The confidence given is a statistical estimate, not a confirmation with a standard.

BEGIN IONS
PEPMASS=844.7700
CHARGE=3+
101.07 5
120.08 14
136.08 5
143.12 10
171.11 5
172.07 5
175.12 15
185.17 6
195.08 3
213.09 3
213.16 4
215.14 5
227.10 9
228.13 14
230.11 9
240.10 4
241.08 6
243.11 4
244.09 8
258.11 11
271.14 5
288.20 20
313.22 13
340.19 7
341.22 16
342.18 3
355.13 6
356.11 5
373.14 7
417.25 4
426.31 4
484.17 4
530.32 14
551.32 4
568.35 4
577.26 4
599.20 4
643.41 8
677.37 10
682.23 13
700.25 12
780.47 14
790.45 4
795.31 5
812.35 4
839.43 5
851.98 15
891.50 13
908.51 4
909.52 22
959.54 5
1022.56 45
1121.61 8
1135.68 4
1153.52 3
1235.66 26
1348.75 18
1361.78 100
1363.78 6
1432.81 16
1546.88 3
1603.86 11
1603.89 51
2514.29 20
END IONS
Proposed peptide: QEDQDTLVGNAPELIEHLLEIR
Estimated confidence: very high, 99%
Alternatives: none found
PTMs: none
Formula: C109H178N30O39
Monoisotopic mass: 2531.2867 Da
Error: +0.6 ppm
Share of listed intensity explained: 60%
Backbone bonds with an ion: 15 of 21
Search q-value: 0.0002
Protein: HPr kinase/phosphorylase (hprK, O34483)
Taxon: Bacillus subtilis
Neutral mass: 2531.288 Da
Marked peaks:
101.07 → a1
172.07 → GN internal
175.12 → y1
185.17 → LV-CO internal
213.16 → LV internal
215.14 → TL internal
227.10 → PE internal
230.11 → a2
240.10 → b2-H2O
241.08 → b2-NH3
243.11 → GNA internal
244.09 → DQ internal
258.11 → b2
271.14 → VGN internal
288.20 → y2
340.19 → PEL internal
342.18 → VGNA internal
355.13 → b3-H2O
356.11 → b3-NH3
373.14 → b3
417.25 → y3
484.17 → b4-NH3
568.35 → y9++
599.20 → b5-NH3
643.41 → y5
700.25 → b6-NH3
780.47 → y6
812.35 → b7-H2O
851.98 → y15++
891.50 → y7-H2O
908.51 → y16++
909.52 → y7
1135.68 → y9
1153.52 → b11-H2O
1361.78 → y11
1432.81 → y12
1546.88 → y13
1603.89 → y14

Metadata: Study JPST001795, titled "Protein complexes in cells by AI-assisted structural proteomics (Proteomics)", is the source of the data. The material is from Bacillus subtilis subsp. subtilis str. 168. Proteolysis was carried out with trypsin. Instrument of acquisition: Q Exactive.